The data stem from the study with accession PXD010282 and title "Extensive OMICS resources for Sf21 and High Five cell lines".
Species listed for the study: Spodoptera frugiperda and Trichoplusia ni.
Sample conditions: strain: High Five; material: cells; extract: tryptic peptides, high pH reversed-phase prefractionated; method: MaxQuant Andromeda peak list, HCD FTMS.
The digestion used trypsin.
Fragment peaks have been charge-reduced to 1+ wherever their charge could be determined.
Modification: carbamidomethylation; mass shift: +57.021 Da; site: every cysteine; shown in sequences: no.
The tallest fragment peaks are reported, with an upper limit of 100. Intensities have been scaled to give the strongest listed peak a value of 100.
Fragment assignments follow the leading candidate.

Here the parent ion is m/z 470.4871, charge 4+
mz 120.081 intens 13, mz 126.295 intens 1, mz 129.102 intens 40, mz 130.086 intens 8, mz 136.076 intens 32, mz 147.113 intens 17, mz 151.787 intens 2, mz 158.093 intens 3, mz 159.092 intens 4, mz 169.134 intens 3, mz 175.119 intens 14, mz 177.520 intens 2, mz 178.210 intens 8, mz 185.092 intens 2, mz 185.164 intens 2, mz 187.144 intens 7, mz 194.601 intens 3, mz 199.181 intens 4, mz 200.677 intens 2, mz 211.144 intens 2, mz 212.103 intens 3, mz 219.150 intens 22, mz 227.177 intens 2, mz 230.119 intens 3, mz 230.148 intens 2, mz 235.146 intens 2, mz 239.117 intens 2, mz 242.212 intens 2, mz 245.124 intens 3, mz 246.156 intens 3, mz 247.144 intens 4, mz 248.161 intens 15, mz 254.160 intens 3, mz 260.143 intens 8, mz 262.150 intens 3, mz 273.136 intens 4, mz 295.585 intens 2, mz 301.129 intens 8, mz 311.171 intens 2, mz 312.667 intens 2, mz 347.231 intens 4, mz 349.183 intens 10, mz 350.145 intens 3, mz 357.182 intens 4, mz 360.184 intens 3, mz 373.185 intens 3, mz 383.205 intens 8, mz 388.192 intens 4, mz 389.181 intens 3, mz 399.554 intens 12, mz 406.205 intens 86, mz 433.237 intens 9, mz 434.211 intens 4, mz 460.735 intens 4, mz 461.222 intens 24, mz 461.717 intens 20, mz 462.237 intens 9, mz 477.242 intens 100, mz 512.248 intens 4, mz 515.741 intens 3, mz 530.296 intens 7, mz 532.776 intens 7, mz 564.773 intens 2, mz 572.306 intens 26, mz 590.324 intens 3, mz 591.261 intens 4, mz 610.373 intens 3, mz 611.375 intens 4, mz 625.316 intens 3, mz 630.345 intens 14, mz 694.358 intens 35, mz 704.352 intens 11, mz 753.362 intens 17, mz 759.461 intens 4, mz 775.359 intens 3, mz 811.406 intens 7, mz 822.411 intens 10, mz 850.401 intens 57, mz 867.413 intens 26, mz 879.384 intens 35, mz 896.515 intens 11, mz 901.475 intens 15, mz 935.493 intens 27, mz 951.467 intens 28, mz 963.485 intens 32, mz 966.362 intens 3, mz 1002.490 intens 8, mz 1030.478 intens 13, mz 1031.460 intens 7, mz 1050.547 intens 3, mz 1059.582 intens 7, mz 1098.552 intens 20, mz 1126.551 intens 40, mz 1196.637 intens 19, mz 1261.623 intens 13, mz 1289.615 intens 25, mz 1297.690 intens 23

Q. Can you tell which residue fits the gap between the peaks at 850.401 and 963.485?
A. Peak-to-peak difference 113.084; matches leucine or isoleucine (L/I), residue mass 113.084.

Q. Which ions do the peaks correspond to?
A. 477.242 y(5) | 406.205 y(4) | 850.401 b(7) | 1126.551 b(9) | 136.076 Y immonium | 963.485 b(8) | 935.493 a(8) | 1289.615 b(10) | 1098.552 a(9) | 753.362 y(13)-NH3^2 | 175.119 y(1) | 1261.623 a(10) | 704.352 int. PNQNHI | 349.183 y(3) | 260.143 b(2) | 591.261 int. PNQNH | 388.192 y(4)-H2O | 389.181 y(4)-NH3 | 212.103 int. PN | 245.124 y(2)-NH3 | 590.324 y(6) | 158.093 y(1)-NH3 | 262.150 y(2) | 194.601 y(4)-H2O^2 | 230.119 y(5)-H2O^2

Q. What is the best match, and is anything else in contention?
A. {"MKPNQNHIYYIAGSSR": "98%"}